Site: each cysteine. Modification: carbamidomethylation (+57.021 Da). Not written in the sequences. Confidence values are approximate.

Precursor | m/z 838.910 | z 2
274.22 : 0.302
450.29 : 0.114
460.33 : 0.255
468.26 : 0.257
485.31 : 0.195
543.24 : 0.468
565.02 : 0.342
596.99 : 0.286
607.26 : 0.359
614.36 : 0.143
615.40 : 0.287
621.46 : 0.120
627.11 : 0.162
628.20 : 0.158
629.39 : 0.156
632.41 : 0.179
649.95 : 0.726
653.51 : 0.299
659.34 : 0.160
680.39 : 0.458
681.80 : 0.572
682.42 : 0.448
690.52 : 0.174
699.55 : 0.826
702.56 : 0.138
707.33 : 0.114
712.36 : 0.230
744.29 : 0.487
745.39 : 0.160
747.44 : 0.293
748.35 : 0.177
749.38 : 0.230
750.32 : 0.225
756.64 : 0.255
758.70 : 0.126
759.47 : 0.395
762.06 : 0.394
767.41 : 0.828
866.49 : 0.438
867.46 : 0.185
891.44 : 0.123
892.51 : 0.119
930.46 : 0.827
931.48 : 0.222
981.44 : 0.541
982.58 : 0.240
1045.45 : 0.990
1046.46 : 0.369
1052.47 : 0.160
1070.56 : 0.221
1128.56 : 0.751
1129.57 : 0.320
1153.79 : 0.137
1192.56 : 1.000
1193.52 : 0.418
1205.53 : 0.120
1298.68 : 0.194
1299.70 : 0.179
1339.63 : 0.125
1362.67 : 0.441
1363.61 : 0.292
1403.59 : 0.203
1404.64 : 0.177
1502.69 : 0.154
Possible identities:
1) TNVGLFDVSHM[+15.9949]GEVR (99%)
Modifications: oxidation on M11; Molecular formula: C71H113N21O24S; Calculated mass: 1675.7988 Da; Share of listed intensity explained: 48%; Cleavages seen: 10 of 14; Protein: Aminomethyltransferase (gcvT, Q6MQ03); Location: 41-55; Precursor neutral mass: 1675.805 Da; Residues whose order the peaks leave open: T1-V3, V8-S9, G12-E13
Peak annotations: y10 = 1192.56, y9 = 1045.45, y8 = 930.46, y12^2 = 681.80, y6 = 744.29, y12 = 1362.67, y10+i = 1193.52, y9+i = 1046.46, y5 = 607.26, y2 = 274.22, y11^2 = 653.51, b7 = 747.44, y12+i = 1363.61, b6-17 = 615.40, y10^2 = 596.99, b5-17 = 468.26, y4 = 460.33, y8+i = 931.48, b10 = 1070.56, b13 = 1403.59, b5 = 485.31, b6 = 632.41, b7+i = 748.35, b13+i = 1404.64, b10-18 = 1052.47, y6+i = 745.39, b14 = 1502.69, b6-18 = 614.36, b13^2 = 702.56

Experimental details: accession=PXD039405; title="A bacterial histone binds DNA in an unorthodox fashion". Recorded for this sample: organism: Bdellovibrio bacteriovorus; material: cells; extract: sucrose gradient top fraction (soluble cytosolic proteins); method: LTQ Orbitrap Velos, CID, 120 min stepped gradient. Enzyme used for proteolysis: trypsin. The technique used to fragment the peptides was CID. Fragment tolerance: 0.5 m/z.